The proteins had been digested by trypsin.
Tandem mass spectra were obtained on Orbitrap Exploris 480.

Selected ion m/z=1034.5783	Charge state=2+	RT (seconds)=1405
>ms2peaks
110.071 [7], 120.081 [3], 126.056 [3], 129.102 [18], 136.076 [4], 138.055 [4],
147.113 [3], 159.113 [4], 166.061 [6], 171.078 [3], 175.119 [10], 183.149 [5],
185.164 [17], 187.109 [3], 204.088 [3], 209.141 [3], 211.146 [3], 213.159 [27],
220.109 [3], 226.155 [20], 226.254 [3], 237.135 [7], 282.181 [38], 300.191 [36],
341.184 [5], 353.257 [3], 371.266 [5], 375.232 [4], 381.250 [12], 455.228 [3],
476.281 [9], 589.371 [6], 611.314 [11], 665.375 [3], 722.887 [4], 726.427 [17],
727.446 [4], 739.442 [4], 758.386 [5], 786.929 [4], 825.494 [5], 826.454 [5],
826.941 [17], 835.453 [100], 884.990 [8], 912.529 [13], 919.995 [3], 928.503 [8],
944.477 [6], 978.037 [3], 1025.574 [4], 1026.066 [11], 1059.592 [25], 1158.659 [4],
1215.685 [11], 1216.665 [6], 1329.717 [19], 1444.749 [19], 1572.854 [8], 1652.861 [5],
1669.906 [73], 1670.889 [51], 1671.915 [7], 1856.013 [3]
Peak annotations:
y15++	835.453
y15+	1669.906
b3-H2O+	282.181
b3+	300.191
b2+	213.159
y9+	1059.592
int(PK)	226.155
y13+	1444.749
y12+	1329.717
y15-NH3++	826.941
y6+	726.427
a2+	185.164
y8+	912.529
b4-H2O+	381.250
int(PKDNGV)	611.314
y11+	1215.685
p-NH3++	1026.066
y1+	175.119
y4+	476.281
y14+	1572.854
y16++	884.990
y17++	928.503
int(VH)	237.135
imm H	110.071
y5+	589.371
y15-H2O++	826.454
y7+	825.494
int(PKD)	341.184
y15-NH3+	1652.861
y3+	375.232
y14++	786.929
p-H2O++	1025.574
b7+	739.442
int(VS-CO)	159.113
y10+	1158.659
y13++	722.887
y17+	1856.013
y18++	978.037
int(PKDN)	455.228
y12++	665.375
y17-NH3++	919.995
int(VS)	187.109
imm F	120.081
int(VH-CO)	209.141
Sequence: IVSVPKDNGVFSVHITSLR, probability 0.99
Mods: none
Chemical formula: C93H154N26O27
Monoisotopic mass: 2067.1477 Da
Precursor mass error: -2.7 ppm
Share of listed intensity explained: 81%
Backbone bonds with an ion: 17 of 18
Residues the ladder does not order: S17-L18